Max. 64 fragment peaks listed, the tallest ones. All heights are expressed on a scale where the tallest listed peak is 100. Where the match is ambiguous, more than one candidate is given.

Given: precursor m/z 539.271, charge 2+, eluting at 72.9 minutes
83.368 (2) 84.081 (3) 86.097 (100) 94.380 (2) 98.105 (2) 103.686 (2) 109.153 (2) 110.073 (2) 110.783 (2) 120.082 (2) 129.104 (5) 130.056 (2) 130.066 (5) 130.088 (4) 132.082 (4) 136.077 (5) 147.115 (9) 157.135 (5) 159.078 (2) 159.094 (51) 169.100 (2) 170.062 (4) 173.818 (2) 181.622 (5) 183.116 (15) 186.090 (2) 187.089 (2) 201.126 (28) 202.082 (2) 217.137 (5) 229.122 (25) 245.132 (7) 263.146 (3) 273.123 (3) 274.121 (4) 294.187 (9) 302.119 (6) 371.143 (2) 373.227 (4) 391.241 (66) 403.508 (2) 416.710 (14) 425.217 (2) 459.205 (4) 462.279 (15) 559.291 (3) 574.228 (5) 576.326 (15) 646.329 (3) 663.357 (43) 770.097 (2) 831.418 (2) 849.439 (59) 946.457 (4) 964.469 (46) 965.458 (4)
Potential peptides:
1. IDWSNAPFK | 99%
Modified residues: none
Calculated monoisotopic mass: 1076.5291 Da
Cleavages seen: 8 of 8
Taxon: Arabidopsis thaliana
Neutral mass: 1076.527 Da
Stretches of unproven order: none
Fragment matches: 86.097 = imm(L/I), 391.241 = y3, 849.439 = y7, 159.094 = imm(W), 964.469 = y8, 663.357 = y6, 201.126 = a2, 229.122 = b2, 462.279 = y4, 576.326 = y5, 416.710 = y7-NH3^2, 147.115 = y1, 294.187 = y2, 245.132 = int(PF), 302.119 = int(DW), 129.104 = y1-H2O, 217.137 = int(PF-CO), 274.121 = int(WS), 459.205 = int(WSNA), 373.227 = y3-H2O, 946.457 = y8-H2O, 130.088 = y1-NH3, 646.329 = y6-NH3, 273.123 = int(SNA), 84.081 = imm(K-NH3), 559.291 = y5-NH3, 120.082 = imm(F), 169.100 = int(AP), 186.090 = int(NA)

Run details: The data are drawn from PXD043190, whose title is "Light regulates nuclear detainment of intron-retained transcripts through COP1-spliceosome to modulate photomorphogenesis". Taxonomy: Arabidopsis thaliana. Sample details: genotype: DCS3 overexpression (HA tag); treatment: immunoprecipitation bait DCS3 (HA tag). Protein cleavage by trypsin. Tandem mass spectra were obtained on Orbitrap Fusion by means of HCD fragmentation.